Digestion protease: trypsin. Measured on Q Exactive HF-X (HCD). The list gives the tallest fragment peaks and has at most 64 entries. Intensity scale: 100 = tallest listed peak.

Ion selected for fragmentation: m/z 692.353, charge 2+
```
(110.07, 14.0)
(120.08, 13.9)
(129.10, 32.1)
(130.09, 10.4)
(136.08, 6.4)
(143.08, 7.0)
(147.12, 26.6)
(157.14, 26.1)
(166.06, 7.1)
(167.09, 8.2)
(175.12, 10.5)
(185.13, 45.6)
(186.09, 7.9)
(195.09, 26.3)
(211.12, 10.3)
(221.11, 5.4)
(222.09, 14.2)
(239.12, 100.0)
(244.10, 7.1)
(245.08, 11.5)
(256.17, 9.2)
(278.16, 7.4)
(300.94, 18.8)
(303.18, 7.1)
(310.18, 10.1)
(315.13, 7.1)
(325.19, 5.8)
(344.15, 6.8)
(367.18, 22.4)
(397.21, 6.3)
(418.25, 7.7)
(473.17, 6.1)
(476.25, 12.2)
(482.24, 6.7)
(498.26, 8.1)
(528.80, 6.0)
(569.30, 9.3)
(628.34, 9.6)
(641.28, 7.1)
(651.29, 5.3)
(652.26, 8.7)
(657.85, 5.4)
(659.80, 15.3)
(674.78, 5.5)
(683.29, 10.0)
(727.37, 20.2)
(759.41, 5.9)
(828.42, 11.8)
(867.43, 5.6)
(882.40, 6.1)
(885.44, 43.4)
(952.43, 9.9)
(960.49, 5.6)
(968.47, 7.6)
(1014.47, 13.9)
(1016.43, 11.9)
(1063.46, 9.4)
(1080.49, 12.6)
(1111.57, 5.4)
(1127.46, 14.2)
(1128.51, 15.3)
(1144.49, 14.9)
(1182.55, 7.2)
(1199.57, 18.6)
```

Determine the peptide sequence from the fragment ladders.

From precursor m/z 692.353 and charge 2+, the neutral mass comes to 1382.691 Da.

Series: y; read from: C-terminus; start: water plus a proton (19.018):
y1 147.12: +128.10 = K
y2 310.18: +163.06 = Y
y3 397.21: +87.03 = S
y4 498.26: +101.05 = T
y5 569.30: +71.04 = A
y7 727.37: +158.07 = a gap consistent with A + S, or G + T
y8 828.42: +101.05 = T
y9 885.44: +57.02 = G
y10 1014.47: +129.03 = E
y11 1128.51: +114.04 = N
From the end of the y ladder to the whole peptide (MH+): 255.19 = a gap consistent with R + V

b-ion ladder, read starting at the N-terminus, from a single proton (1.007):
b2 185.13: +184.12 = a gap consistent with A + L/I
b3 256.17: +71.04 = A

Sequence with mass gaps: {184.12}ANEGT{158.07}ATSYK.

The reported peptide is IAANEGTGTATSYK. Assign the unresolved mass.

IA weighs 184.121, for the gap of 184.12.
GT weighs 158.069, for the gap of 158.07.
Peptide mass: 1382.668 Da (calculated).

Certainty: very high
What each peak is:
ion	m/z
y1-H2O	129.10
y1-NH3	130.09
imm(Y)	136.08
y1	147.12
a2	157.14
b2	185.13
b3	256.17
y2	310.18
int(ANE)	315.13
y3	397.21
y4	498.26
y5	569.30
y7	727.37
y8	828.42
y9-H2O	867.43
y9	885.44
y10	1014.47
y11	1128.51
y12-NH3	1182.55
y12	1199.57